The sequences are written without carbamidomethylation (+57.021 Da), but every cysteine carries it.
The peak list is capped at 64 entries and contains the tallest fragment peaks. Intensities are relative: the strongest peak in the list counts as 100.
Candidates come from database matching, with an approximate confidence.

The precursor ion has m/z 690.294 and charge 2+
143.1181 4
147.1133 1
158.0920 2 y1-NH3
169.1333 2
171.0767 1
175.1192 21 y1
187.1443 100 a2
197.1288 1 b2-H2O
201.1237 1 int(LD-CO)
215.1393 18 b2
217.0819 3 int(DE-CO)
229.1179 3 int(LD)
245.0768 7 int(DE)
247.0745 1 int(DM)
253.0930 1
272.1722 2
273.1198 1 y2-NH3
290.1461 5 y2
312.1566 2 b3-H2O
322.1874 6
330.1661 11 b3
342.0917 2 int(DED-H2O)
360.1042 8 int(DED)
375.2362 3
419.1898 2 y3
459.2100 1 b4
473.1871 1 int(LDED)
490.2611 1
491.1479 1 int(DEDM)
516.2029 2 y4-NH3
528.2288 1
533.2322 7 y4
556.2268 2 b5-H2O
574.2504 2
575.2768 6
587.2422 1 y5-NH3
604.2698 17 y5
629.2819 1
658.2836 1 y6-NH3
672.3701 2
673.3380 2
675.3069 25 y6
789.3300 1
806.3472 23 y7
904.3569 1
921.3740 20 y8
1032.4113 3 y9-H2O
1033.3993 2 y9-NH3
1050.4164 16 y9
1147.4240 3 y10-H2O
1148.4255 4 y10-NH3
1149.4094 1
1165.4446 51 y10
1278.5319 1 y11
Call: TLDEDMAANEDR (0.99)
Modifications: none | Formula: C53H86N16O25S | Intensity explained: 90% | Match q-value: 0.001

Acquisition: The material is from Bombyx mori. Recorded for this sample: material: whole animal; time: egg, freshly laid (white); stage: egg. Digest: trypsin. Data were collected with HCD fragmentation on Orbitrap Exploris 480.